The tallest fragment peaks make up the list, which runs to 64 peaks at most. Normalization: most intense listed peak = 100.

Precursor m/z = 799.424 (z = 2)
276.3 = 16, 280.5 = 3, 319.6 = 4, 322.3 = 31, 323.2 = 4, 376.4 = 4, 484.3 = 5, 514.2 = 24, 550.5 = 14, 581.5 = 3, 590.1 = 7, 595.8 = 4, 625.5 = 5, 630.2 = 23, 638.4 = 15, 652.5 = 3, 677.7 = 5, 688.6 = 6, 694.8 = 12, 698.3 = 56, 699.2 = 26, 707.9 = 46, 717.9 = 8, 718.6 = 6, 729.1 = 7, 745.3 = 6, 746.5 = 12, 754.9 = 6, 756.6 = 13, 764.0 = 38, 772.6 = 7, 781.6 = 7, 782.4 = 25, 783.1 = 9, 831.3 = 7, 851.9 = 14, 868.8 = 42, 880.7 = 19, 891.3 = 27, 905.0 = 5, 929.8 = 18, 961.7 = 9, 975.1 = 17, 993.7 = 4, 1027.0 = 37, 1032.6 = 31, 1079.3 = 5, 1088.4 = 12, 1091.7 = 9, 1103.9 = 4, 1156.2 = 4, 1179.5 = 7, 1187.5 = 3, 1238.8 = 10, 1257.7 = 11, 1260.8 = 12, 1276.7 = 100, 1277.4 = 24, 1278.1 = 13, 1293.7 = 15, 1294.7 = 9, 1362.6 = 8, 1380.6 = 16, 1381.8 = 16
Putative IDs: {"ALHPWLLEGFESKA": "99%"}
Elemental formula: C76H112N18O20
Bonds covered: 9 of 13
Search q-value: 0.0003
Observed mass: 1596.833 Da
Residues the ladder does not order: L2-H3, L7-E8, F10-E11, K13-A14
Fragment assignments:
322.3,b3
581.5,y5
638.4,y6
718.6,b6
764.0,y13^2
880.7,y8
993.7,y9
1179.5,y10
1276.7,y11
1293.7,b11
1294.7,b11 iso1
1380.6,b12

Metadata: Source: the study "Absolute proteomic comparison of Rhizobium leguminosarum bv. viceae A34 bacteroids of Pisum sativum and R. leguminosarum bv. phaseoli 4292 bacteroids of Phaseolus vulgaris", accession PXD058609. Conditions of this sample: material: root nodule bacteroids. Digest: trypsin. Acquisition details: instrument LTQ Orbitrap, fragmentation CID. The fragment scans are low resolution (about ±0.5 m/z).